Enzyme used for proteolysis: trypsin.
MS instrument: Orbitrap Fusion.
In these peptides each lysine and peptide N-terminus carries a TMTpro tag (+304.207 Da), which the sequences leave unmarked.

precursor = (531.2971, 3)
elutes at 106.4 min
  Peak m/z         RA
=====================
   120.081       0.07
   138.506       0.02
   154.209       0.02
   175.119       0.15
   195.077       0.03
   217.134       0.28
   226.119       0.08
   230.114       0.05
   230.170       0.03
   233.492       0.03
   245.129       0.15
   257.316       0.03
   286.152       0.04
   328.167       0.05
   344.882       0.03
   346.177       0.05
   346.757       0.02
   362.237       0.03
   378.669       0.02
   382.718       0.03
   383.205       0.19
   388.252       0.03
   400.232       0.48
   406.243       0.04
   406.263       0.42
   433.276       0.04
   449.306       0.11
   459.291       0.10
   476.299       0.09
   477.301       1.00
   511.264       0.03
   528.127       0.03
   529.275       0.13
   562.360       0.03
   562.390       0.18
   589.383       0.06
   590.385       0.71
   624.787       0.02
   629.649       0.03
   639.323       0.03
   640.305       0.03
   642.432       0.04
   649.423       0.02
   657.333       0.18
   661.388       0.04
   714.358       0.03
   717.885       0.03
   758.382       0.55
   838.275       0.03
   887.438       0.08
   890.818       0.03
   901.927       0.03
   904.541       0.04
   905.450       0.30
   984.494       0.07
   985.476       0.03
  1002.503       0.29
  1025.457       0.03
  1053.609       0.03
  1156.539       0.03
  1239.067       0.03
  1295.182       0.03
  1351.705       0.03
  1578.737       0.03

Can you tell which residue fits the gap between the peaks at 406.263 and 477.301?
A residue mass of 71.037, that of alanine (A), matches the observed gap of 71.038.

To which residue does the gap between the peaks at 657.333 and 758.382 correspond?
They sit 101.049 apart, and that matches threonine (T) (residue mass 101.048).

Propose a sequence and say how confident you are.
TAIPFTQEPQR (high)

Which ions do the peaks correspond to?
y1 +R (175.119), y3 +PQ (400.232), y4 +E (529.275), y5 +Q (657.333), y6 +T (758.382), y7 +F (905.450), y8 +P (1002.503), b1 +T (406.263), b2 +A (477.301), b3 +I (590.385), y2-NH3 (286.152), y3-NH3 (383.205), y4-H2O (511.264), y5-H2O (639.323), y5-NH3 (640.305), y7-H2O (887.438), y8-H2O (984.494), y8-NH3 (985.476), b2-H2O (459.291), a2 (449.306), a3 (562.390), int(PF-CO) (217.134), int(PQ) (226.119), int(TQ) (230.114), int(PF) (245.129), int(PFT-H2O) (328.167), int(PFT) (346.177), imm. F (120.081)